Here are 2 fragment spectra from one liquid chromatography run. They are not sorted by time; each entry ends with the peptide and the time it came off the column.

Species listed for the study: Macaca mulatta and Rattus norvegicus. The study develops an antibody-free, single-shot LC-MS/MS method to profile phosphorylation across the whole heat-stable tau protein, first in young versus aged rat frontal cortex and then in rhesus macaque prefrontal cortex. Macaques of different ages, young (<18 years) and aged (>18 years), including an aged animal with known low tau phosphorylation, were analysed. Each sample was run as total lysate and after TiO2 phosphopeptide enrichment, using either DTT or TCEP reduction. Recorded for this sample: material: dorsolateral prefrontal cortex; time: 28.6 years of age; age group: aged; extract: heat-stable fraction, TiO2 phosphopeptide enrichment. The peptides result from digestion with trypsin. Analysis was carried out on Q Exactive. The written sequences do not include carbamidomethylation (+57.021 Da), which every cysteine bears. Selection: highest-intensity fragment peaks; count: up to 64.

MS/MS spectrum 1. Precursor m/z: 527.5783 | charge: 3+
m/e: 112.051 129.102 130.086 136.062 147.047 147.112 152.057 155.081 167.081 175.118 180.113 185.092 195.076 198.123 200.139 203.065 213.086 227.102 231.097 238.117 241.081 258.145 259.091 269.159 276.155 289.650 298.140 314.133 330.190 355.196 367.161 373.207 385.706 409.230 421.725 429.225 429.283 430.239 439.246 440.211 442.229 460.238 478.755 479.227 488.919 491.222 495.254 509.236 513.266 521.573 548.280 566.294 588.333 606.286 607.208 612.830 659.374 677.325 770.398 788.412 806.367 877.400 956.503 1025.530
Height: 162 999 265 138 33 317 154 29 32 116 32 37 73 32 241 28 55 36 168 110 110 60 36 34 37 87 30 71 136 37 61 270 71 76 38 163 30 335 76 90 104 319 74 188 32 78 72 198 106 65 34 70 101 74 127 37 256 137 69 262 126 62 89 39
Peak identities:
129.10,y1-H2O
130.09,y1-NH3
147.11,y1
167.08,internal SP-H2O
185.09,internal SP
200.14,internal AK
227.10,internal PE
231.10,a2
241.08,b2-H2O
258.15,y2-H2O
259.09,b2
276.16,y2
298.14,internal PAE
314.13,internal SPE
330.19,y6++
355.20,y3-H2O
373.21,y3
385.71,y7-H2O++
440.21,b4-H2O
442.23,y4-H2O
460.24,y4
478.76,y9++
513.27,y10-H3PO4++
521.57,prec-H2O+++
588.33,y5
607.21,b5-H2O
612.83,y12-H3PO4++
659.37,y6
770.40,y7-H2O
788.41,y7
956.50,y9
1025.53,y10-H3PO4
Proposed peptide: EEAKS[+79.9663]PAEAKSPEK
Probability correct: 99%
RT: 24.5 min

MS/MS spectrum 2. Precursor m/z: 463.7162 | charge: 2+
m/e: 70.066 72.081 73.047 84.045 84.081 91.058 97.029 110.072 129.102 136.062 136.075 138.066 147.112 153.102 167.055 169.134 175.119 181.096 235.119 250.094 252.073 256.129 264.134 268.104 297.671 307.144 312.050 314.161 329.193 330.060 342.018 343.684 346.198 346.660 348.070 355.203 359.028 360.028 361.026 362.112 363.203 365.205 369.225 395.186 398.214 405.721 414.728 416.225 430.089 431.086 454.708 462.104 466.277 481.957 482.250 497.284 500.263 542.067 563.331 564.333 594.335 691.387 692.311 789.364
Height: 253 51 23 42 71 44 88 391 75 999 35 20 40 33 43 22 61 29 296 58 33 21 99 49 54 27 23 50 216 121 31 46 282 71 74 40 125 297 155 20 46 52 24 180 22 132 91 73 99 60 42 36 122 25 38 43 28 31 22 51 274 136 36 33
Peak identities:
70.07,immonium P
72.08,immonium V
110.07,immonium H
175.12,y1
235.12,b2
297.67,y6-H3PO4++
314.16,b3-H2O
329.19,y3
346.20,y7-H3PO4++
346.66,y6++
395.19,y7++
398.21,y4-H3PO4
414.73,prec-H3PO4++
454.71,prec-H2O++
497.28,y5-H3PO4
500.26,b5-H3PO4
594.34,y6-H3PO4
691.39,y7-H3PO4
692.31,y6
789.36,y7
Proposed peptide: HPPVS[+79.9663]PGR
Probability correct: 99%
RT: 28.8 min